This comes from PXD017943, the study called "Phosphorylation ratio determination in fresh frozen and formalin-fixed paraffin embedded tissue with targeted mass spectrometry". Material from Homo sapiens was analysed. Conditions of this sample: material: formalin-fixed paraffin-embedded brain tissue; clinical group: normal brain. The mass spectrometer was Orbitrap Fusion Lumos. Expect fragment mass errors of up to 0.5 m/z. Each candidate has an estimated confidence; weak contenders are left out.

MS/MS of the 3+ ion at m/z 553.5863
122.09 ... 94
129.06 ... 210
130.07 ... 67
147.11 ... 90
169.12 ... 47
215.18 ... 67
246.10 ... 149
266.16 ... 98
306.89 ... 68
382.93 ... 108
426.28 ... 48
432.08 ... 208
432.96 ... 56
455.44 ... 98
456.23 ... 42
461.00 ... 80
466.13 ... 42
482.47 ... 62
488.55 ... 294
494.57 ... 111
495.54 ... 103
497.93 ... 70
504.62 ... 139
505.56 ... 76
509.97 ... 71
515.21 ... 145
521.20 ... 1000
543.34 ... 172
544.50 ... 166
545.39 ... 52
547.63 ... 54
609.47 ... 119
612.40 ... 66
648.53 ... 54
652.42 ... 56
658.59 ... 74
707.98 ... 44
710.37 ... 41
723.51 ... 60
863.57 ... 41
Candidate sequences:
* S[+79.9663]PVKEEAKS[+79.9663]PAEVK (99%)
Precursor mass error: +0.3 ppm | Backbone bonds with an ion: 6 of 13 | Source protein: Neurofilament heavy polypeptide (NEFH, P12036) | Protein positions: 620-633 | Protein's organism: Homo sapiens | Observed mass: 1657.737 Da | Residues the ladder does not order: S1-V3, K4-E6, A7-K8, P10-E12
Peak identities:
  147.11 y1
  246.10 y2
  543.34 y5
  710.37 y6
  455.44 y8^2
  648.53 y11^2
  129.06 y1-18
  612.40 y6-98
  306.89 y6-98^2
  266.16 b3-98
  652.42 b6-98
  723.51 b7-98
  426.28 b8-98^2
  509.97 b9-98^2
  658.59 b12-98^2
  707.98 b13-98^2
  521.20 precursor-98^3